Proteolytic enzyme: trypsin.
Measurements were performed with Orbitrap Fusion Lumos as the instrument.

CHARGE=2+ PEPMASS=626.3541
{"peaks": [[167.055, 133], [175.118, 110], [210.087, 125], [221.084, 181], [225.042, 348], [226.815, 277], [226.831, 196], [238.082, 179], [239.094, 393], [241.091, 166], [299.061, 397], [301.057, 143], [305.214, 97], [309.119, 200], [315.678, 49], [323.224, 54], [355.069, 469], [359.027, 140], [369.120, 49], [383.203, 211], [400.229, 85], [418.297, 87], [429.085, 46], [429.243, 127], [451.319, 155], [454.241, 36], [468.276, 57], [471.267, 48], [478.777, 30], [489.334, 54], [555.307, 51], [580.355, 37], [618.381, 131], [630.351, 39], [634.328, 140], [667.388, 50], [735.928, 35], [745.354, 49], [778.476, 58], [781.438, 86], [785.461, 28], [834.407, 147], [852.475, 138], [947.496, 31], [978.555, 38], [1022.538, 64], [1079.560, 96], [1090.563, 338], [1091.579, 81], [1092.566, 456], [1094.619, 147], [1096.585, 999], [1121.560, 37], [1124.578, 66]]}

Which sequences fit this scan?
{"(+304.21)-IAEYAPGAR": "near certain"}

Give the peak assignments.
175.118: y1 | 305.214: cleaved tag | 383.203: y4-NH3 | 400.229: y4 | 418.297: b1 | 454.241: y5-NH3 | 471.267: y5 | 489.334: b2 | 618.381: b3 | 634.328: y6 | 745.354: y7-H2O | 781.438: b4 | 834.407: y8 | 852.475: b5

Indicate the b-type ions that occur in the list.
b1, b2, b3, b4 and b5.

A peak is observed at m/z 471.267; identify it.
m/z: 471.267 | Ion: y5 | Description: the last 5 residues (APGAR), charge 1+